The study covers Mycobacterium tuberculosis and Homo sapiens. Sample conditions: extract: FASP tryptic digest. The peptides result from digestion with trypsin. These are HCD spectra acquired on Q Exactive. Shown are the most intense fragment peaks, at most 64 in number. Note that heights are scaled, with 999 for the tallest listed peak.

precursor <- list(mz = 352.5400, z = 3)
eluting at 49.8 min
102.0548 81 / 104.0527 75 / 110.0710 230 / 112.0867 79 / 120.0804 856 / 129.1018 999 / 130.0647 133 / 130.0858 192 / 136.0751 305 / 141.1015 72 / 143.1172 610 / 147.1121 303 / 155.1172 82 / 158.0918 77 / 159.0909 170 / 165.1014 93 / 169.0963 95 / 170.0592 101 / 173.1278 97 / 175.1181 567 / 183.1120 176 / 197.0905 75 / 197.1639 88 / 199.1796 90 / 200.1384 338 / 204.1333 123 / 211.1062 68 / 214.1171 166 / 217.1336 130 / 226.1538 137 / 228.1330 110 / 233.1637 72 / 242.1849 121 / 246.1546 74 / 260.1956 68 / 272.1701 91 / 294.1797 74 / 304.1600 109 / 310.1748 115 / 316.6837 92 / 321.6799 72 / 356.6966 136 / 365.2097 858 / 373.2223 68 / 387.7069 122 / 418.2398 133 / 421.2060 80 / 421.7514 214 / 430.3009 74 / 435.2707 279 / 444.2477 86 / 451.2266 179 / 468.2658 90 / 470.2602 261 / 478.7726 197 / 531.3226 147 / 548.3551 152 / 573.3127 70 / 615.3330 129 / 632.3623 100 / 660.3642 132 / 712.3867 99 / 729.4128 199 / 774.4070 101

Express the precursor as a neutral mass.
Taking the proton mass 1.00728 off the m/z and then multiplying by 3 gives 1054.598 Da.

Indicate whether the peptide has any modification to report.
Nope.

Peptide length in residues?
9 residues.

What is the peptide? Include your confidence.
#1 VNLPFGRPR	near certain

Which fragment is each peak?
112.0867 [imm(R-NH3)], 120.0804 [imm(F)], 158.0918 [y_1-NH3], 175.1181 [y_1], 197.0905 [b_2-NH3], 214.1171 [b_2], 272.1701 [y_2], 310.1748 [b_3-NH3], 316.6837 [y_5++], 356.6966 [y_6-NH3++], 365.2097 [y_6++], 421.7514 [y_7++], 468.2658 [y_4-NH3], 470.2602 [y_8-NH3++], 478.7726 [y_8++], 615.3330 [y_5-NH3], 632.3623 [y_5], 712.3867 [y_6-NH3], 729.4128 [y_6]

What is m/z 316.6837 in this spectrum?
m/z 316.6837 is y_5++: the last 5 residues (FGRPR), charge 2+.

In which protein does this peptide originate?
Ectonucleotide pyrophosphatase/phosphodiesterase family member 3 (ENPP3, O14638, Homo sapiens), residues 606 to 614.

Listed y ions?
y1, y2, y5, y6, y7 and y8.